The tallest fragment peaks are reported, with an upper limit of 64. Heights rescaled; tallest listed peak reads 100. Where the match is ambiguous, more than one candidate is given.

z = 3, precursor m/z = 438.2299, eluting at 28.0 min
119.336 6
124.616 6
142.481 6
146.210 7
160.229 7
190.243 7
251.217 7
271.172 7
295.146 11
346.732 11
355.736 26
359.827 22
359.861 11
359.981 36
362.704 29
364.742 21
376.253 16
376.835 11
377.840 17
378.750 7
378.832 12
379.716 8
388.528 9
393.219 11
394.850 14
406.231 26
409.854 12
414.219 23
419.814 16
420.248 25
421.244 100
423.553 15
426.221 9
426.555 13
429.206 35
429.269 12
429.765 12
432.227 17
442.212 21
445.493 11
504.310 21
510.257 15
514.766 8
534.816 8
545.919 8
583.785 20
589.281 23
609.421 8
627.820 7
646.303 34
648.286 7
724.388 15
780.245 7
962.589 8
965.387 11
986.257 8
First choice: RGGGGGFGYQKTK
Match confidence: high
Calculated mass: 1311.6684 Da
Precursor mass error: -0.4 ppm
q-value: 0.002
Protein match: ATP-dependent RNA helicase DDX18 (DDX18, Q9NVP1)
Position in protein: 635-647
Species: Homo sapiens
Observed mass: 1311.668 Da
Ions assigned: 295.15 -> b7(2+), 362.70 -> y6(2+), 376.25 -> y3, 414.22 -> a6, 432.23 -> prec-18(3+), 442.21 -> b6, 504.31 -> y4, 583.79 -> b12(2+), 589.28 -> b7, 646.30 -> b8, 724.39 -> y6

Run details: The sample originates from Homo sapiens. Recorded for this sample: material: peripheral blood mononuclear cells; clinical group: acute myeloid leukemia; extract: HLA-bound peptides (immunoprecipitation). The workflow contained no protease digestion step. Acquired with CID fragmentation.